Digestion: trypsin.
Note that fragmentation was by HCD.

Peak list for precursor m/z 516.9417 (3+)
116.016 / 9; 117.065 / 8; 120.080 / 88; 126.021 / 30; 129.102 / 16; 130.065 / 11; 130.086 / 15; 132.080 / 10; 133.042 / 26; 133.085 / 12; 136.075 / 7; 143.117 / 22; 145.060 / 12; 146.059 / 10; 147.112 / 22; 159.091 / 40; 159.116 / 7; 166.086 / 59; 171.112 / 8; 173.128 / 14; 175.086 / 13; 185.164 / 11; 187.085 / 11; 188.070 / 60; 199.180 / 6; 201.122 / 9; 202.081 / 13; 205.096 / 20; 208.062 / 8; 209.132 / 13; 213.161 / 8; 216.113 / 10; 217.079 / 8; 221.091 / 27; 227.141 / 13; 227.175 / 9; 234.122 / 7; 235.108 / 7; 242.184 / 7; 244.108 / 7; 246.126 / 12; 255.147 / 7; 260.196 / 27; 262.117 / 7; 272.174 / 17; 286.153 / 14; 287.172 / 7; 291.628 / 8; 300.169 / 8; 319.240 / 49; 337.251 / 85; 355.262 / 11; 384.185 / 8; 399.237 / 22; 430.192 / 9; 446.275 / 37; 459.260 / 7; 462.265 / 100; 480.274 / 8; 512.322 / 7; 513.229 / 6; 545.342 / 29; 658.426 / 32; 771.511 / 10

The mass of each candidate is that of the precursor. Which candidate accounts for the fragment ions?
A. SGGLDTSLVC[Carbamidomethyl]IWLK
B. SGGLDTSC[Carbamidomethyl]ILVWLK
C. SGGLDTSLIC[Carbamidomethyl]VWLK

B fits best. How many b and y ions match? 6 for A, 9 for B and 7 for C.

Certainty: very strong
Peak annotations:
147.112	y1
260.196	y2
446.275	y3
545.342	y4
658.426	y5
771.511	y6
145.060	b2
202.081	b3
430.192	b5
129.102	y1-H2O
130.086	y1-NH3
242.184	y2-H2O
513.229	b6-H2O
117.065	a2
399.237	LVW internal
512.322	ILVW internal
133.042	immonium C(cam)
159.091	immonium W